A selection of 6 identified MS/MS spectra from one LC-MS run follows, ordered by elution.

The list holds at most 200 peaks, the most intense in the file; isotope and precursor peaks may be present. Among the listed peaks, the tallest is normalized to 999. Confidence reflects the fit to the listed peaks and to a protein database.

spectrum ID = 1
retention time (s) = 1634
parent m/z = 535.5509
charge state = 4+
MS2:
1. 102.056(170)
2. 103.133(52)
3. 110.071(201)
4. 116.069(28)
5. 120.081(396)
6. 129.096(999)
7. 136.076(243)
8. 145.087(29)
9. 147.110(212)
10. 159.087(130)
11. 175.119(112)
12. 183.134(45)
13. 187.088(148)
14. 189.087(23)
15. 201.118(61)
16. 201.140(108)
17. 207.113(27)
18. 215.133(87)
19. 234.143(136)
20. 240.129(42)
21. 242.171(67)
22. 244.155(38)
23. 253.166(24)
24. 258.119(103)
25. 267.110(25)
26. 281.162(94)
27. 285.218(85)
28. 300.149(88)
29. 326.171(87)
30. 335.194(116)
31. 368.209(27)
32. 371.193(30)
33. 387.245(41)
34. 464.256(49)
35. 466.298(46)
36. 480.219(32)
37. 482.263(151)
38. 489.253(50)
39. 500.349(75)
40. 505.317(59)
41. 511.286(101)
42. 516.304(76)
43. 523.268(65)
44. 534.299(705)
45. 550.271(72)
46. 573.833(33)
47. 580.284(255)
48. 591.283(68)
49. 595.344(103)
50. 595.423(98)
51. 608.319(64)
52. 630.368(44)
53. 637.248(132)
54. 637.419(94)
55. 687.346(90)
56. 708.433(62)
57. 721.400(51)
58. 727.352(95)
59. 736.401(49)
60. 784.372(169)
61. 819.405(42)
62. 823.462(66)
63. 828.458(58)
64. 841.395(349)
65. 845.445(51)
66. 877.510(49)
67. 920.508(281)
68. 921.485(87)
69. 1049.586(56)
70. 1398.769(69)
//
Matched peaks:
ion	m/z
y1 +K	147.110
y2 +S	234.143
y3 +T	335.194
y4 +F	482.263
y5 +L	595.344
y6 +I	708.433
y7 +D	823.462
y8 +P	920.508
y12	1398.769
y14 2+ +KE	828.458
b4	371.193
y4-H2O	464.256
int. PDI	326.171
int. EHNV	480.219
imm E	102.056
imm H	110.071
imm F	120.081
Possible peptides: {"AGELLKEHNVKPDILFTSK": "almost certain, 99%"}
Calculated mass: 2138.1736 Da; Intensity explained: 27%

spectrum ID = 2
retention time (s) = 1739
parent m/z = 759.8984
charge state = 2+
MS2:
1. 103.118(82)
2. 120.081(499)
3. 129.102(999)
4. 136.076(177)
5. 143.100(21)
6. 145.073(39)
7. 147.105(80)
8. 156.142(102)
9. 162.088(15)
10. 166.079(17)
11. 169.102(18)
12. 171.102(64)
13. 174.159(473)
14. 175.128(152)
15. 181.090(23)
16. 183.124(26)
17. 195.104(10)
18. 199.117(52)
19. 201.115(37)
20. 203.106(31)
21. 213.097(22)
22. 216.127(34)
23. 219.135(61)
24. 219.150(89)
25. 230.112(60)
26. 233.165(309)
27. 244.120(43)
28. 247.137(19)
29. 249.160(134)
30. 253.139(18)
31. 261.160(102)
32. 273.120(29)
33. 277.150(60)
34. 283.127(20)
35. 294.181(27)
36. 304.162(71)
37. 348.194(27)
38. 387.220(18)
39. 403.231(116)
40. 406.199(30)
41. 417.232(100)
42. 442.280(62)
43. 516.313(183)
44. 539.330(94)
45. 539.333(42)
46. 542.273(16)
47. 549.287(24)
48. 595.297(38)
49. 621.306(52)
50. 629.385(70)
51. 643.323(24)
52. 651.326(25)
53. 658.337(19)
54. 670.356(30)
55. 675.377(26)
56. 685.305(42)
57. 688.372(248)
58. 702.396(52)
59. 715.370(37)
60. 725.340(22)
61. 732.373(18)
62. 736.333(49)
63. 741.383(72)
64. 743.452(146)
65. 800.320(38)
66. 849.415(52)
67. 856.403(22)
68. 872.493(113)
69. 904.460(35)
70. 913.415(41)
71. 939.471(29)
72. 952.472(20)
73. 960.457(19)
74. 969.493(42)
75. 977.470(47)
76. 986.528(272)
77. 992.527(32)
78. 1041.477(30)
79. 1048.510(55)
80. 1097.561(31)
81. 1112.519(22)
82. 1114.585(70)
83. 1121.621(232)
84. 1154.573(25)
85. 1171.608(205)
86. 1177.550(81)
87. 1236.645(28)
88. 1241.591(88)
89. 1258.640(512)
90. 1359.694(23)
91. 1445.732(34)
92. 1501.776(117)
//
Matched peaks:
ion	m/z
y2 +ER	304.162
y3 +V	403.231
y4 +I	516.313
y7 +ENI	872.493
y8 +N	986.528
y9 +Q	1114.585
y10 +G	1171.608
y11 +S	1258.640
b2 +FL	261.160
b3 +S	348.194
y8-NH3	969.493
y9-NH3	1097.561
y9-NH3 2+	549.287
y10-NH3	1154.573
y11-NH3 2+	621.306
a2	233.165
int. SGQ	273.120
imm F	120.081
Possible peptides: {"FLSGQNENIIVER": "almost certain, 99%"}
Calculated mass: 1517.7838 Da; Intensity explained: 33%

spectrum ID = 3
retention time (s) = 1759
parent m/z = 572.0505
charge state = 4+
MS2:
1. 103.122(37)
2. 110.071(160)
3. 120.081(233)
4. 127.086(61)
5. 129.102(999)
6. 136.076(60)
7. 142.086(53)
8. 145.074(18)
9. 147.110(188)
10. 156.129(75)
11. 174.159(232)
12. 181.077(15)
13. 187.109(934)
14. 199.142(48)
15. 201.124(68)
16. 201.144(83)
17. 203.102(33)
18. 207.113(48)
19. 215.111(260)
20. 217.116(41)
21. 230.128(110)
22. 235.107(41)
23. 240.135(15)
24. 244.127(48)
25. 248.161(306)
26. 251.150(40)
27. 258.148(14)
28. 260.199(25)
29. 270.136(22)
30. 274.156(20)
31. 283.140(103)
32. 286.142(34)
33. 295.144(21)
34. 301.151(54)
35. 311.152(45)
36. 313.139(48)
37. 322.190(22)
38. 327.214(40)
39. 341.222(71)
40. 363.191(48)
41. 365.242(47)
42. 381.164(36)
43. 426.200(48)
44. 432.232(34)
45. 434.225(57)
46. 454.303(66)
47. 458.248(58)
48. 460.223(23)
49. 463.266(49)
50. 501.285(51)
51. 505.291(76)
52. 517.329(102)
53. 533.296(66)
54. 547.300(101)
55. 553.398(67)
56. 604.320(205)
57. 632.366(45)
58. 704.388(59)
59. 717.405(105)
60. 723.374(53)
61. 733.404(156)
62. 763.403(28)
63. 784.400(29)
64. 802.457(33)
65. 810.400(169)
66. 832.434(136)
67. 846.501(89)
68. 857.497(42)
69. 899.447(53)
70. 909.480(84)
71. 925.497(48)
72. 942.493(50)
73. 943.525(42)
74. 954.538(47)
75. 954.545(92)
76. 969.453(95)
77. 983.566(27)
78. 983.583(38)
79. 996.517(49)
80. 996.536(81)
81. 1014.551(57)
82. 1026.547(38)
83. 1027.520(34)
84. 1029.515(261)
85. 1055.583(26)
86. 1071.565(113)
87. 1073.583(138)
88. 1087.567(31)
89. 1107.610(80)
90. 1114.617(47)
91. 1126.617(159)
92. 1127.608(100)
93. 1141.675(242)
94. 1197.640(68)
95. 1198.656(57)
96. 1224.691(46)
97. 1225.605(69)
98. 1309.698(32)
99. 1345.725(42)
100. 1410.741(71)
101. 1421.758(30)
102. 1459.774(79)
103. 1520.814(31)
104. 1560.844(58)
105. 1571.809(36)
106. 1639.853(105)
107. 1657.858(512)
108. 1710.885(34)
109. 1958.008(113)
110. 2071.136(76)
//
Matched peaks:
ion	m/z
y1 +K	147.110
y2 +T	248.161
y3 +D	363.191
y4 +A	434.225
y5 +V	533.296
y6 +V	632.366
y7 +T	733.404
y8 +L	846.501
y9 +H	983.566
y13	1345.725
y14 +N	1459.774
y16 +PT	1657.858
y19 +DGK	1958.008
b10	1087.567
y1-H2O	129.102
y5-H2O 2+	258.148
y16-H2O	1639.853
y20-NH3 2+	1027.520
a2	187.109
int. IDG	286.142
int. DGK	301.151
int. PTNF	460.223
imm H	110.071
imm F	120.081
Possible peptides: {"DVIDGKPTNFAGSHLTVVADTK": "almost certain, 99%"}
Calculated mass: 2284.1699 Da; Intensity explained: 42%

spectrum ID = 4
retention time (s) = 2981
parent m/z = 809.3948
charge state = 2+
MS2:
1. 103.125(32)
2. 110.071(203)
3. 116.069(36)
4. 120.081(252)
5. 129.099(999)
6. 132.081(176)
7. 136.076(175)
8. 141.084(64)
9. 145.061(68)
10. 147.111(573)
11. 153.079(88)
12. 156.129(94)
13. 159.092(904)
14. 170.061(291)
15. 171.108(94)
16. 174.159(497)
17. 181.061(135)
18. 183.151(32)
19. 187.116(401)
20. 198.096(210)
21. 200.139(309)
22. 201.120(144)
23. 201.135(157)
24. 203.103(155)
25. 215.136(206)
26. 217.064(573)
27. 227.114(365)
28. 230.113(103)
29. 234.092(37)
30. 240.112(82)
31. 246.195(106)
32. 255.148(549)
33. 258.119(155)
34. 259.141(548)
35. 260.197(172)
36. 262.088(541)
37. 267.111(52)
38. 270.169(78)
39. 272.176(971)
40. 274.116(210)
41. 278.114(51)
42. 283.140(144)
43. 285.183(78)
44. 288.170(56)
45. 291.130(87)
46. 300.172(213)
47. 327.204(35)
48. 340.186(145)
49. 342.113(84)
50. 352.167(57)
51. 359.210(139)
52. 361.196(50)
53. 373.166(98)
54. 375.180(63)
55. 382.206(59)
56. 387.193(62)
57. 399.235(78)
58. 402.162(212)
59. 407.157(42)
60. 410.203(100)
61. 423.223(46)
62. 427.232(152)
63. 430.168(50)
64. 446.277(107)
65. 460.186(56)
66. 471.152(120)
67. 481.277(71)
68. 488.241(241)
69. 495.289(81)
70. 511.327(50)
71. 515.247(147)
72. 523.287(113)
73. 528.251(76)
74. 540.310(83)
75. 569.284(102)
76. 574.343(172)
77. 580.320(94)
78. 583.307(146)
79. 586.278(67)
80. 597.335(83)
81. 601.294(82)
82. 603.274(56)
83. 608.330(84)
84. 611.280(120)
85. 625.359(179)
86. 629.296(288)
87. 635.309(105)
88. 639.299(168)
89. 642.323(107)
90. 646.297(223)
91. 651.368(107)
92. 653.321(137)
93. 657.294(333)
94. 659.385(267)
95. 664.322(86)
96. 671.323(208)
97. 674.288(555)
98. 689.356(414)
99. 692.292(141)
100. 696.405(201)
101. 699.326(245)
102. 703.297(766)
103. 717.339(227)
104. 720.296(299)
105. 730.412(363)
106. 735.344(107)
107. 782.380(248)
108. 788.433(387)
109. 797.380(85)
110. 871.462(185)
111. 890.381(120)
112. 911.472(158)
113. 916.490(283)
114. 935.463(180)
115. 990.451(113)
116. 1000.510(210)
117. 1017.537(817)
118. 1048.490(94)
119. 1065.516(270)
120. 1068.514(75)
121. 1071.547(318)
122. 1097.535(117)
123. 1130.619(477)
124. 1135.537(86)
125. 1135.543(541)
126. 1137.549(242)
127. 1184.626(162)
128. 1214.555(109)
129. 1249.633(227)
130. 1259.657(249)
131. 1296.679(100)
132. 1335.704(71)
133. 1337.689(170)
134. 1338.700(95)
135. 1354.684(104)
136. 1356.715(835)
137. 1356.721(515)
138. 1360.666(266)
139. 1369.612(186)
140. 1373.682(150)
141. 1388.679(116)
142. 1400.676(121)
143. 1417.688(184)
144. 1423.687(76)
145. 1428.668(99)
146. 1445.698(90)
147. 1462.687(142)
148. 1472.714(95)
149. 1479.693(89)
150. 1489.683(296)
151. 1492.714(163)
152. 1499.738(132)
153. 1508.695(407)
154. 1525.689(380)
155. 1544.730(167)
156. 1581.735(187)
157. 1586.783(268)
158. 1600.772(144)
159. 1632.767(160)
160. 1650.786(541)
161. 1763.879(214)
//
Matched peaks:
ion	m/z
y1 +K	147.111
y2 +L	260.197
y3 +W	446.277
y4 +Q	574.343
y5 +D	689.356
y6 +V	788.433
y7 +Q	916.490
y8 +T	1017.537
y9 +L	1130.619
y10 +E	1259.657
y11 +P	1356.715
b2 +M(+15.99)N	262.088
y8-NH3	1000.510
b3-NH3	342.113
b4-NH3	471.152
a2	234.092
int. PEL	340.186
imm W	159.092
Possible peptides: {"M(+15.99)NPELTQVDQWLK": "highly likely, 90%"}
Calculated mass: 1616.7868 Da; Intensity explained: 20%

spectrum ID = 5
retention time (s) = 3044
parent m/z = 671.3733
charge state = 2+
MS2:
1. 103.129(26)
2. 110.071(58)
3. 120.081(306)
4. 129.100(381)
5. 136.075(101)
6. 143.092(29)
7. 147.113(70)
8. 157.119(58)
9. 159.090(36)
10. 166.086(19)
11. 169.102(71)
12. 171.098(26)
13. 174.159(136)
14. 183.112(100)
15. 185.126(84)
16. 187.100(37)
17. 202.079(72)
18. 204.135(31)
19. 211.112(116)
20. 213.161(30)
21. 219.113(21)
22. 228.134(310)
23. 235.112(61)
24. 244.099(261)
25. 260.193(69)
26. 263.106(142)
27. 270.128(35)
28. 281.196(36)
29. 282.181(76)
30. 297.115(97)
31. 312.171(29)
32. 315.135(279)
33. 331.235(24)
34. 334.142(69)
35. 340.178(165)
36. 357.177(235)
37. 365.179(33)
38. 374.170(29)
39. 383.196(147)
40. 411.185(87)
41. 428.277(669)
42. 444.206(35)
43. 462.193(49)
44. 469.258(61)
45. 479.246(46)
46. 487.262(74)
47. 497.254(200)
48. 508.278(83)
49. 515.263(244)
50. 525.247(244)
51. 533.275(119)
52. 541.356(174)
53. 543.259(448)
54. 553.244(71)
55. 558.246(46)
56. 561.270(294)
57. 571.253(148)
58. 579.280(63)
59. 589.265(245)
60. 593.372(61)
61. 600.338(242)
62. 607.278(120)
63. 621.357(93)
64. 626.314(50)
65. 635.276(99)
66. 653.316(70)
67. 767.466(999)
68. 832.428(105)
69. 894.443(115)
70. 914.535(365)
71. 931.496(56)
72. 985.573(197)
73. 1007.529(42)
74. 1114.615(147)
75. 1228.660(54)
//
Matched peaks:
ion	m/z
y1 +K	147.113
y3 +AL	331.235
y7	767.466
y8 +F	914.535
y9 +A	985.573
y10 +E	1114.615
y11 +N	1228.660
b2 +IN	228.134
b3 +E	357.177
b4-NH3	411.185
int. LPA	282.181
int. FPE	374.170
int. PELPA	508.278
int. PELPAL	621.357
imm F	120.081
Possible peptides: {"INEAFPELPALK": "almost certain, 99%"}
Calculated mass: 1340.7340 Da; Intensity explained: 30%

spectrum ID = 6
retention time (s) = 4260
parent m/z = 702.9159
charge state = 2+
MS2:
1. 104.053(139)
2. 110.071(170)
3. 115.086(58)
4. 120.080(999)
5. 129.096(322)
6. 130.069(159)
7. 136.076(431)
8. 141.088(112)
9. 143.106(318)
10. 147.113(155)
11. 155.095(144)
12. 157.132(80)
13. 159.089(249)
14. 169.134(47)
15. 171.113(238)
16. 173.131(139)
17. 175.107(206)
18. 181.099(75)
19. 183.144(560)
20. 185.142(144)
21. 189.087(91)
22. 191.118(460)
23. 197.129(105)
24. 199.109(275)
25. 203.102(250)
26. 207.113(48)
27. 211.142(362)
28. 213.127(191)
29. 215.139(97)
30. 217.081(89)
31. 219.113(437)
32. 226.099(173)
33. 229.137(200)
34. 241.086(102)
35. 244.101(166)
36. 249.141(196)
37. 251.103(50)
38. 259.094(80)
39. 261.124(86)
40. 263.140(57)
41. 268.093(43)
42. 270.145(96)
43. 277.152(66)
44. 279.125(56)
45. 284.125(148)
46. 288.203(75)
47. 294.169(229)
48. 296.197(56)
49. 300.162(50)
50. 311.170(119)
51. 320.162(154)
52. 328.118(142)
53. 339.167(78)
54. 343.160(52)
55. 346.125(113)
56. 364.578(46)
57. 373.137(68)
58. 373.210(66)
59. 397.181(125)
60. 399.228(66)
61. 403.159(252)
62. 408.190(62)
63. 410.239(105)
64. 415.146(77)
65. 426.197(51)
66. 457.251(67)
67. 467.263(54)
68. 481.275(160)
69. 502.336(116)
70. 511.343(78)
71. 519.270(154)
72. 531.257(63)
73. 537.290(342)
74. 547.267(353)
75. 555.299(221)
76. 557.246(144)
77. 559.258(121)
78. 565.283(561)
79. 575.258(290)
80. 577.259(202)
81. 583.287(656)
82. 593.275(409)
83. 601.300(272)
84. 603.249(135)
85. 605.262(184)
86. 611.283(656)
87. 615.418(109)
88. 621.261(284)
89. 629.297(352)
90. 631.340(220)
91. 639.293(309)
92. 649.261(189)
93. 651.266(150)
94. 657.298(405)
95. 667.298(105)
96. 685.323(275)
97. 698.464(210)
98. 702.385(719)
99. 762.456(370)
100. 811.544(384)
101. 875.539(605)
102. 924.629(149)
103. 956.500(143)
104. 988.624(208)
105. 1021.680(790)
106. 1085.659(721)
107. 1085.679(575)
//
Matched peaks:
ion	m/z
y2 +LR	288.203
y4 +TI	502.336
y5 +L	615.418
y6 +M(+15.99)	762.456
y7 +I	875.539
y8 +I	988.624
y9 +P	1085.679
b2 +AF	219.113
b3 +T	320.162
y7-CH4SO	811.544
y8-CH4SO	924.629
y9-CH4SO	1021.680
a2	191.118
imm M	104.053
imm F	120.080
Possible peptides: {"AFTPIIM(+15.99)LTILR": "almost certain, 99%"}
Calculated mass: 1403.8210 Da; Intensity explained: 24%

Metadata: Protease: trypsin.